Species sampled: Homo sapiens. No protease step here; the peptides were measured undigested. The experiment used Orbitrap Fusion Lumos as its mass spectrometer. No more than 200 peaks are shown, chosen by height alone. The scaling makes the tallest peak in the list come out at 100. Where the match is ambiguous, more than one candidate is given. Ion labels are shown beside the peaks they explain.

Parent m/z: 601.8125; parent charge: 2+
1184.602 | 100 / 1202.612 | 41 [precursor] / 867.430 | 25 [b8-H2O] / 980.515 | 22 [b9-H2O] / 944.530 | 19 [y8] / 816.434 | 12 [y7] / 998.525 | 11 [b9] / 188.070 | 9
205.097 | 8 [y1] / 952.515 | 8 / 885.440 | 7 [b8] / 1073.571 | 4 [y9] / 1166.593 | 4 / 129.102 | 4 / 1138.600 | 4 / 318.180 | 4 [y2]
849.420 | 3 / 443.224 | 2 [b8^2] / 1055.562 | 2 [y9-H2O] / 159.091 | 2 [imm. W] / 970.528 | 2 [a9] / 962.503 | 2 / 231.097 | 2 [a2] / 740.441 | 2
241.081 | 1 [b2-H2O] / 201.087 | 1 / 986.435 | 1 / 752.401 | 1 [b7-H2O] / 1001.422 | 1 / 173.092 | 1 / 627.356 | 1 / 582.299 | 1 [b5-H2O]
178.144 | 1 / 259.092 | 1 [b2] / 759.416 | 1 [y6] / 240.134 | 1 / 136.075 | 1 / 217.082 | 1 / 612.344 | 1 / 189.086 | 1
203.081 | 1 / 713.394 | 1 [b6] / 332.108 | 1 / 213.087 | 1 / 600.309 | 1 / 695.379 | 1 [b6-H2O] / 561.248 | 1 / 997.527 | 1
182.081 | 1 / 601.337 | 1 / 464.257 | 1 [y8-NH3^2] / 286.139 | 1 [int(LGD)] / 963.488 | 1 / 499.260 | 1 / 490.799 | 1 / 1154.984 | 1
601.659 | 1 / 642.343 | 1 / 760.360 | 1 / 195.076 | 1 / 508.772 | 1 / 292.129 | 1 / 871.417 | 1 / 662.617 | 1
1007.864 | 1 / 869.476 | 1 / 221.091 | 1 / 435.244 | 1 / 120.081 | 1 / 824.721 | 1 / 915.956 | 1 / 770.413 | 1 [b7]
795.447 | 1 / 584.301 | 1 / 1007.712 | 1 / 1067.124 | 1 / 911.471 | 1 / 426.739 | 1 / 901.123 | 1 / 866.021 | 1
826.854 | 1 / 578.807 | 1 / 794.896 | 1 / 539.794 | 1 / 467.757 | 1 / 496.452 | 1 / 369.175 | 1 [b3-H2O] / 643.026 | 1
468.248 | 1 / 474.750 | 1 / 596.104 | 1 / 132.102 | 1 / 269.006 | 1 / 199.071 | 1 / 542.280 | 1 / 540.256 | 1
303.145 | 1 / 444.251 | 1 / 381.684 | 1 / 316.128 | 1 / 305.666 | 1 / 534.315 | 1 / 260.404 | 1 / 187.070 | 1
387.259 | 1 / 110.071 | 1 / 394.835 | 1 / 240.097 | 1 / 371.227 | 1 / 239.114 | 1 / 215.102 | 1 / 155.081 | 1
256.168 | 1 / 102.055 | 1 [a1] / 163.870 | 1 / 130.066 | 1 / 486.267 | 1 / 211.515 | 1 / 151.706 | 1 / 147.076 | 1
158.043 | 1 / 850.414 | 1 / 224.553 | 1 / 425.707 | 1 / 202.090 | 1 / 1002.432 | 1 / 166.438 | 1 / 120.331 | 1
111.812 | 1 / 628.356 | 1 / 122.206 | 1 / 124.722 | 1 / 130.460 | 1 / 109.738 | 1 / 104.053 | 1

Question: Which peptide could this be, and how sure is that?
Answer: EEKGRLGDLW (prob. 0.99)